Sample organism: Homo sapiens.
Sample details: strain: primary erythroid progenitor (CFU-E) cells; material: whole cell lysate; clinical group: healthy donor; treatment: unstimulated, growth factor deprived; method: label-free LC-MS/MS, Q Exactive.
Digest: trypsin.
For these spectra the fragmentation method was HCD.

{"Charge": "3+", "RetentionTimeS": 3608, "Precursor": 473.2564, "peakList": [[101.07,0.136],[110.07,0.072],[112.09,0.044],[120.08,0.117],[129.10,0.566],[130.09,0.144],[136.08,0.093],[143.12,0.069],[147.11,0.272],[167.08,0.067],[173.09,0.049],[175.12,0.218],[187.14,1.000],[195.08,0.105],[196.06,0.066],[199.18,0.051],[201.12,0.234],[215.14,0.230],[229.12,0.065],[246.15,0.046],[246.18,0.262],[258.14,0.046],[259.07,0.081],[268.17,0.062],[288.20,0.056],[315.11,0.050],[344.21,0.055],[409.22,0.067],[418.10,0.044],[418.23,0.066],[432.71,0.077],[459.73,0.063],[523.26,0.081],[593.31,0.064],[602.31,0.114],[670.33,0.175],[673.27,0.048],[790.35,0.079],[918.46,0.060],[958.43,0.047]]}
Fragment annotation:
147.11,y1 +K
246.18,y2 +V
418.23,y4 +GD
790.35,y7 +EQN[+0.9840]
918.46,y8 +K
459.73,y8^2+
602.31,y11^2+ +ATI
215.14,b2 +TL
129.10,y1-H2O
130.09,y1-NH3
593.31,y11-H2O^2+
268.17,b3-H2O
187.14,a2
173.09,internal AT
258.14,internal KE
101.07,imm. Q
ID: TLATIKEQN[+0.9840]GDVK
Confidence: high, 85%
Not ruled out: TLATIKEQ[+0.9840]NGDVK - very low, 10%
Modified residues: deamidation on N9 | Error: +0.9 ppm | Matched intensity: 61% | Bond coverage: 6 of 12 | From protein: 26S proteasome non-ATPase regulatory subunit 12 (PSMD12, O00232) | Precursor neutral mass: 1416.747 Da